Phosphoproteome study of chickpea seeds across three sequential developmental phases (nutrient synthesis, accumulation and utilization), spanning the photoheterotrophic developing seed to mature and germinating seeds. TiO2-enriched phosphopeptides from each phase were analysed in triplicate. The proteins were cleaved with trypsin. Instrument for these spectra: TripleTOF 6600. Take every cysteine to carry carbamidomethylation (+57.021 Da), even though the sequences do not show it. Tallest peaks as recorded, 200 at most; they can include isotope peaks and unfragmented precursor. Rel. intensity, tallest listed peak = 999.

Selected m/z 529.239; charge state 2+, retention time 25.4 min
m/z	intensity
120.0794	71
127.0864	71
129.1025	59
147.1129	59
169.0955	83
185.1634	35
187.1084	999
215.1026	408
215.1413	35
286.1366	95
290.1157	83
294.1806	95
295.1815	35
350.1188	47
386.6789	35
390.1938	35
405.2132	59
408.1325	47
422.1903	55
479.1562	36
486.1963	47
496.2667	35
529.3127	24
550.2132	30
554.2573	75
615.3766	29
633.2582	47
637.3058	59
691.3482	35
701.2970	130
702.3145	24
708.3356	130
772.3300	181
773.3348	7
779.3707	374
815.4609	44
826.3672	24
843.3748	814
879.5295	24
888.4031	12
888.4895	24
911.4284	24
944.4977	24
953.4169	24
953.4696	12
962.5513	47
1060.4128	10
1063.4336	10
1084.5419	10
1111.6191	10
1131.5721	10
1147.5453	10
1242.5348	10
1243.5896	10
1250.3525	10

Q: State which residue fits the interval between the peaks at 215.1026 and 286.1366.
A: The two peaks differ by 71.0340; this matches alanine (A), residue mass 71.0371.

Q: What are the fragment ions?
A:
ion	m/z
Imm-F	120.0794
y1-18	129.1025
y1	147.1129
a2	187.1084
b2	215.1026
b3	286.1366
int AAM(+15.99)	290.1157
y2	294.1806
y2 M+1	295.1815
int AM(+15.99)M	350.1188
y7-64^2	390.1938
y3-18	405.2132
y7^2	422.1903
b5-18	486.1963
y4	554.2573
y5	701.2970
y6-64	708.3356
y6	772.3300
y6 M+1	773.3348
y7-64	779.3707
y7	843.3748

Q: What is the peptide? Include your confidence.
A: {"DVAAM(+15.99)MEFK": "probable"}

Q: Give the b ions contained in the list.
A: b2 and b3.